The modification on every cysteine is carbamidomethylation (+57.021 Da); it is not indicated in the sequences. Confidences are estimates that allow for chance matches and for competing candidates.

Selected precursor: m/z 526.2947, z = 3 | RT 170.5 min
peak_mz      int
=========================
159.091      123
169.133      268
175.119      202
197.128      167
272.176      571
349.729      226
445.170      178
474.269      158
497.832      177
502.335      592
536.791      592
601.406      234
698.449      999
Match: WIYESTVPVLTLR - 90%
PTMs: none | Elemental formula: C75H117N17O20 | Error: -2.4 ppm | Intensity explained: 75% | Cleavages seen: 4 of 12 | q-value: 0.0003 | From protein: Outer membrane protein assembly factor BamB (bamB, Q9HXJ7) | Taxon: Pseudomonas aeruginosa | Observed mass: 1575.862 Da
Peak labels: 175.119 is y1+, 502.335 is y4+, 601.406 is y5+, 698.449 is y6+, 349.729 is y6++, 272.176 is a2+, 169.133 is int(VP-CO), 197.128 is int(VP), 159.091 is imm W

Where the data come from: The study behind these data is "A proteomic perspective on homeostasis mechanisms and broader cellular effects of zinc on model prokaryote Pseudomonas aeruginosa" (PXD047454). The specimen is from Pseudomonas aeruginosa PAO1. Digestion of the proteins employed trypsin. Acquisition instrument: Q Exactive.